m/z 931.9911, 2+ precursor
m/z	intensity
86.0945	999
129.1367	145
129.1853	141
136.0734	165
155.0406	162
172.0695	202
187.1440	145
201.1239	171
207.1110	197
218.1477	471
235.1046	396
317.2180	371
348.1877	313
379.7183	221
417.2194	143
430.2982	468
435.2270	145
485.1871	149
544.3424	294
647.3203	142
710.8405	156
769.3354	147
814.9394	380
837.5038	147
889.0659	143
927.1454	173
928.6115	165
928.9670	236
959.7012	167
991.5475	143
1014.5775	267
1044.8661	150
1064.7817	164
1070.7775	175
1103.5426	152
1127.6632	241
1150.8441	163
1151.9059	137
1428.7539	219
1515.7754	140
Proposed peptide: YALSGDELDEILNIVAK, probability 0.99
PTMs: none
Calculated mass: 1861.9673 Da
Explained intensity: 59%
Cleavages seen: 9 of 16
Organism: Haloferax mediterranei
Neutral mass: 1861.968 Da
Assignments:
- L/I immonium, 86.09
- y2, 218.15
- y4, 430.30
- b2, 235.10
- y15++, 814.94
- y3, 317.22
- b3, 348.19
- y5, 544.34
- y9, 1014.58
- y10, 1127.66
- y13, 1428.75
- a2, 207.11
- y2-NH3, 201.12
- Y immonium, 136.07
- b4, 435.23
- b4-H2O, 417.22
- y14, 1515.78

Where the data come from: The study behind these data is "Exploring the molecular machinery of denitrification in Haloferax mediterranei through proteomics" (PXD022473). The sample comes from Haloferax mediterranei ATCC 33500. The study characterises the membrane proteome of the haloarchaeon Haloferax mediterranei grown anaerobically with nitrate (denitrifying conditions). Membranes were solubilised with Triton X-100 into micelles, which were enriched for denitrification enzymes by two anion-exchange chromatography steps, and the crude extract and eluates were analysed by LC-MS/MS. Digestion protease: trypsin. Fragment ions were generated by CID.